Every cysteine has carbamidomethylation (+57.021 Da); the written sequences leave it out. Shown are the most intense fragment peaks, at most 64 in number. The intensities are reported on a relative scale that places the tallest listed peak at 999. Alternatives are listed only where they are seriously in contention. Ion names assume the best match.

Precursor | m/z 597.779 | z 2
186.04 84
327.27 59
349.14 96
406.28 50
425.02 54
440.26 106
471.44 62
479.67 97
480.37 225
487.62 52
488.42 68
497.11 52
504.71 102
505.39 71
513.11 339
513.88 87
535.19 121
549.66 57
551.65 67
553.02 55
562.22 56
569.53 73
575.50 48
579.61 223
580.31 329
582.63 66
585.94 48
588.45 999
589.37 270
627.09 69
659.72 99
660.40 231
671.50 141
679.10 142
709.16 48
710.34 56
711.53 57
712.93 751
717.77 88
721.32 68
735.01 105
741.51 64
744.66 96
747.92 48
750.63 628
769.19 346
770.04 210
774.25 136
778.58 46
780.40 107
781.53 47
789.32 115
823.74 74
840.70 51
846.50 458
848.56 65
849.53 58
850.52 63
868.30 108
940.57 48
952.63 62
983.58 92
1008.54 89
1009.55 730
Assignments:
y3+: 327.27
y4+: 440.26
y6+: 660.40
y7+: 789.32
y8+: 846.50
y9+: 1009.55
y9++: 505.39
b2+: 186.04
b3+: 349.14
b4+: 406.28
b5+: 535.19
b8+: 868.30
b9+: 983.58
b8-H2O+: 850.52
precursor-H2O++: 588.45
Top hit: GQYGEGYIDGK[+8.0142] (0.99)
PTMs: a heavy SILAC label on K11
Molecular formula: C46[13C]6H75N11[15N]2O19
Monoisotopic mass: 1193.5444 Da
Bond coverage: 7 of 10
Source protein: Glucose-6-phosphate 1-dehydrogenase (zwf, A0A0H3KGM7)
Position in protein: 291-301

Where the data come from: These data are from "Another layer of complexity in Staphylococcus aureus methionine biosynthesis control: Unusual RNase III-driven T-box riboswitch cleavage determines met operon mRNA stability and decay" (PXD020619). Sample origin: Staphylococcus aureus subsp. aureus str. Newman. Protease: trypsin. Method used for fragmentation: CID. Fragment m/z values are accurate only to about 0.5.